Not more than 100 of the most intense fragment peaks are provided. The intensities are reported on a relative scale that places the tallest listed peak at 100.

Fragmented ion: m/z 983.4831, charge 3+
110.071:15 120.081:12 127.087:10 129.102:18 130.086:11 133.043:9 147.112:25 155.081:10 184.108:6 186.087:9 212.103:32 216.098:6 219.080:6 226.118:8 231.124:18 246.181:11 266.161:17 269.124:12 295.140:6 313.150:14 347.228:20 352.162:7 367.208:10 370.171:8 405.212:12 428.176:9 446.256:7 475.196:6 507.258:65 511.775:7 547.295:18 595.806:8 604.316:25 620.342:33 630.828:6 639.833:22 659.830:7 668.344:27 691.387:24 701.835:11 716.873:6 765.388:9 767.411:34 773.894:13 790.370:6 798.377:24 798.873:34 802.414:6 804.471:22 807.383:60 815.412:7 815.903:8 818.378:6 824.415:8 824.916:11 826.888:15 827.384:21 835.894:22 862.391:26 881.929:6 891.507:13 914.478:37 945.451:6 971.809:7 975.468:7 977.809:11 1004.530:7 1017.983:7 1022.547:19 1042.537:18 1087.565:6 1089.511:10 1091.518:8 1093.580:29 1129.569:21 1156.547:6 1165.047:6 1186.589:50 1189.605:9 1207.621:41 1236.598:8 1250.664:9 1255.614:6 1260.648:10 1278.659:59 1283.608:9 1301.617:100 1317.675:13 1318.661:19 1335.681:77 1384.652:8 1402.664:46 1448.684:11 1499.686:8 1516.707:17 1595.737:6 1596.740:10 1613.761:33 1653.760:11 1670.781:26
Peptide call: KHTGPGILSMANAGPNTN(+0.98)GSQFFIC(+57.02)TVK
Confidence in the match: confident, 99%
Mods: deamidation on N18 and carbamidomethylation on C25
Monoisotopic mass: 2947.4320 Da
Error: -1.6 ppm
Order not fixed by the main ion series: K1-H2, G4-I7
Annotated peaks: 110.07 (imm(H)), 120.08 (imm(F)), 127.09 (GP-CO internal), 129.10 (y1-H2O), 130.09 (y1-NH3), 133.04 (imm(C(cam))), 147.11 (y1), 155.08 (GP internal), 184.11 (b3++), 186.09 (AN internal), 212.10 (PN internal), 216.10 (NT internal), 219.08 (SM internal), 226.12 (AGP internal), 246.18 (y2), 266.16 (b2), 269.12 (GPN internal), 295.14 (PNT-H2O internal), 313.15 (PNT internal), 347.23 (y3), 367.21 (b3), 370.17 (GPNT internal), 428.18 (PNTN(+0.98) internal), 446.26 (b9++), 507.26 (y4), 511.78 (b10++), 547.30 (b11++), 595.81 (b12-NH3++), 604.32 (b12++), 620.34 (y5), 630.83 (b13-H2O++), 639.83 (b13++), 659.83 (b14-NH3++), 668.34 (b14++), 691.39 (b7), 701.84 (y12++), 716.87 (b15++), 767.41 (y6), 773.89 (b16++), 798.38 (y14-H2O++), 798.87 (y14-NH3++), 804.47 (b8), 807.38 (y14++), 815.41 (b17-H2O++), 815.90 (b17-NH3++), 824.42 (b17++), 824.92 (b17++ 13C), 826.89 (y15-H2O++), 827.38 (y15-NH3++), 835.89 (y15++), 881.93 (b18++), 891.51 (b9), 914.48 (y7), 977.81 (parent-NH3+++), 1004.53 (b10-H2O), 1017.98 (b21++), 1022.55 (b10), 1042.54 (y8), 1091.52 (b22++), 1093.58 (b11), 1129.57 (y9), 1156.55 (b23-NH3++), 1165.05 (b23++), 1186.59 (y10), 1189.61 (b12-H2O), 1207.62 (b12), 1250.66 (a13), 1260.65 (b13-H2O), 1278.66 (b13), 1283.61 (y11-H2O), 1301.62 (y11), 1317.68 (b14-H2O), 1318.66 (b14-NH3), 1335.68 (b14), 1384.65 (y12-H2O), 1402.66 (y12), 1499.69 (y13-NH3), 1516.71 (y13), 1595.74 (y14-H2O), 1596.74 (y14-NH3), 1613.76 (y14), 1653.76 (y15-NH3), 1670.78 (y15)

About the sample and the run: The protease here was trypsin. Acquired on Orbitrap Exploris 480 with HCD.